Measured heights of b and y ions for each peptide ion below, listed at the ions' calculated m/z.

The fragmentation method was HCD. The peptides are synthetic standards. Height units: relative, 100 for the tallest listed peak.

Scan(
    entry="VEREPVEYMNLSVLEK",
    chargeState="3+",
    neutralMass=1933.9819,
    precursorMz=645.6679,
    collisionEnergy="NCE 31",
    masses=[147.11,229.12,257.63,276.16,306.16,355.70,385.22,389.24,420.22,488.31,501.75,514.26,567.27,575.34,611.31,688.42,710.38,711.37,775.89,802.47,839.43,918.46,933.51,1002.49,1096.57,1133.53,1225.61,1247.57],
    heights=[58.0,11.0,5.0,20.0,22.0,6.0,8.0,36.0,15.0,17.0,11.0,33.0,4.0,56.0,36.0,24.0,39.0,17.0,4.0,49.0,100.0,5.0,27.0,42.0,11.0,8.0,4.0,7.0],
    assignment=["y1","b2","b4 2+","y2","b5 2+","b6 2+","b3","y3","b7 2+","y4","b8 2+","b4","b9 2+","y5","b5","y6","b6","y12 2+","y13 2+","y7","b7","y15 2+","y8","b8","y9","b9","y10","b10"]
)

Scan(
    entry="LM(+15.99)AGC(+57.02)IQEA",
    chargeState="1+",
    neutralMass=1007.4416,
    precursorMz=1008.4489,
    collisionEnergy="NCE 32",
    masses=[219.10,261.13,332.16,347.16,389.19,460.24,549.22,620.27,662.30,748.33,790.36,919.40],
    heights=[4.0,97.0,51.0,30.0,52.0,8.0,100.0,3.0,30.0,6.0,15.0,5.0],
    assignment=["y2","b2","b3","y3","b4","y4","b5","y5","b6","y7","b7","b8"]
)

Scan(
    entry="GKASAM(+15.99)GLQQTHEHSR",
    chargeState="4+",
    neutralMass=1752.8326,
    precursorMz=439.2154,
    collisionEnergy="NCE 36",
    masses=[175.12,186.12,200.11,257.16,262.15,281.64,333.16,344.19,383.68,399.21,415.23,447.71,511.74,528.25,568.28,596.79,619.29,665.31,749.35,766.36,894.42,1022.48],
    heights=[36.1,22.2,2.8,6.9,38.9,12.5,51.4,6.9,30.6,94.4,75.0,5.6,6.9,100.0,5.6,22.2,31.9,77.8,5.6,80.6,29.2,12.5],
    assignment=["y1","b2","y3 2+","b3","y2","b6 2+","y5 2+","b4","y6 2+","y3","b5","y7 2+","y8 2+","y4","y9 2+","y10 2+","b7","y5","y13 2+","y6","y7","y8"]
)

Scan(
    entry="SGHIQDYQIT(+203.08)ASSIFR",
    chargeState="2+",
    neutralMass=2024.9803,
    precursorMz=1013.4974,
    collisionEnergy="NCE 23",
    masses=[175.12,282.12,322.19,395.20,522.30,523.26,609.34,638.29,680.37,801.35,929.41,941.47,984.50,1042.50,1097.58,1225.64,1388.71,1503.73,1631.79,1744.88],
    heights=[6.0,71.0,7.0,100.0,5.0,49.0,22.0,52.0,28.0,37.0,35.0,75.0,40.0,56.0,20.0,28.0,26.0,25.0,35.0,6.0],
    assignment=["y1","b3","y2","b4","y4","b5","y5","b6","y6","b7","b8","y14 2+","y7","b9","y8","y9","y10","y11","y12","y13"]
)

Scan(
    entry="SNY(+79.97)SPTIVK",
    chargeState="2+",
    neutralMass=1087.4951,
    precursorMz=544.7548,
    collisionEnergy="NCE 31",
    masses=[147.11,202.08,246.18,359.27,445.11,460.31,501.24,532.14,557.37,644.40,730.24,843.33,887.43,942.40,1001.47],
    heights=[38.0,61.0,45.0,18.0,39.0,9.0,18.0,11.0,78.0,65.0,6.0,5.0,100.0,1.0,4.0],
    assignment=["y1","b2","y2","y3","b3","y4","y8 2+","b4","y5","y6","b6","b7","y7","b8","y8"]
)

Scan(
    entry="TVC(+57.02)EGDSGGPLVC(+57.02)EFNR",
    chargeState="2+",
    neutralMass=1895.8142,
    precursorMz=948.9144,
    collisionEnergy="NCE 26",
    masses=[175.12,201.12,289.16,361.15,436.23,490.20,547.22,565.27,662.24,704.32,725.30,749.28,768.84,806.30,824.37,848.86,863.32,898.39,937.46,1034.51,1073.46,1091.53,1148.55,1172.53,1235.58,1332.56,1350.61,1407.63,1461.60,1536.67,1696.71],
    heights=[7.0,11.0,11.0,16.0,12.0,7.0,1.0,16.0,7.0,2.0,100.0,5.0,3.0,4.0,29.0,69.0,6.0,1.0,2.0,40.0,9.0,30.0,46.0,12.0,39.0,3.0,15.0,42.0,1.0,24.0,10.0],
    assignment=["y1","b2","y2","b3","y3","b4","b5","y4","b6","y13 2+","y5","b7","y14 2+","b8","y6","y15 2+","b9","y16 2+","y7","y8","b11","y9","y10","b12","y11","b13","y12","y13","b14","y14","y15"]
)

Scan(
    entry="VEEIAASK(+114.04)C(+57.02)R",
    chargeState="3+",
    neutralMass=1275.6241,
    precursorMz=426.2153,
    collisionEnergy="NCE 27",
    masses=[175.12,229.12,289.15,332.66,335.15,358.16,368.18,403.70,460.24,471.24,524.76,542.28,551.76,577.29,589.29,613.32,664.32,735.36,806.39,919.48],
    heights=[6.0,48.0,4.0,20.0,40.0,24.0,18.0,20.0,11.0,8.0,4.0,7.0,6.0,32.0,7.0,3.0,91.0,78.0,100.0,13.0],
    assignment=["y1","b2","y3 2+","y4 2+","y2","b3","y5 2+","y6 2+","y7 2+","b4","y8 2+","b5","b9 2+","y3","y9 2+","b6","y4","y5","y6","y7"]
)

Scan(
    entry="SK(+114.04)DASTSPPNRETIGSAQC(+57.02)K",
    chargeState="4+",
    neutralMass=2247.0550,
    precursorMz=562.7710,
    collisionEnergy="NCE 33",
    masses=[147.11,307.14,325.65,330.18,435.20,445.20,454.23,486.58,506.24,516.24,593.27,603.27,632.31,650.29,680.84,704.32,729.36,743.35,763.38,772.88,791.35,823.40,1360.66],
    heights=[7.0,18.0,2.0,4.0,5.0,3.0,3.0,54.0,8.0,9.0,8.0,9.0,7.0,34.0,100.0,11.0,95.0,5.0,4.0,16.0,11.0,3.0,2.0],
    assignment=["y1","y2","y6 2+","b2","y3","b3","y12 3+","y13 3+","y4","b4","y5","b5","y11 2+","y6","y12 2+","b6","y13 2+","b13 2+","y7","y14 2+","b7","y15 2+","y12"]
)

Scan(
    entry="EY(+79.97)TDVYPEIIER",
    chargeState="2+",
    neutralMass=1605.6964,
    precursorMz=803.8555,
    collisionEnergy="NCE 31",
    masses=[175.12,304.16,373.08,378.72,417.25,474.13,530.33,589.15,659.37,688.22,756.43,919.49,1018.56,1133.58,1234.63],
    heights=[13.0,8.0,11.0,2.0,6.0,3.0,8.0,12.0,2.0,3.0,100.0,63.0,14.0,12.0,16.0],
    assignment=["y1","y2","b2","y6 2+","y3","b3","y4","b4","y5","b5","y6","y7","y8","y9","y10"]
)

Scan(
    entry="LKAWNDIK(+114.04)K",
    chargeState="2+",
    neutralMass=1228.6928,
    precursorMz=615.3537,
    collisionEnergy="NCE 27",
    masses=[147.11,242.19,313.22,389.25,499.30,502.33,542.30,558.81,617.36,728.37,731.40,841.46,917.48,988.52,1083.59],
    heights=[14.0,29.0,9.0,13.0,3.0,12.0,4.0,31.0,9.0,7.0,17.0,6.0,34.0,100.0,13.0],
    assignment=["y1","b2","b3","y2","b4","y3","b8 2+","y8 2+","y4","b6","y5","b7","y6","y7","b8"]
)

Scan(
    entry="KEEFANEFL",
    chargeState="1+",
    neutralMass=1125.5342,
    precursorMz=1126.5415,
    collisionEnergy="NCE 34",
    masses=[132.10,258.14,279.17,387.19,522.26,534.26,605.29,719.34,740.36,848.38,995.45],
    heights=[4.0,37.0,14.0,42.0,2.0,44.0,100.0,37.0,4.0,59.0,33.0],
    assignment=["y1","b2","y2","b3","y4","b4","b5","b6","y6","b7","b8"]
)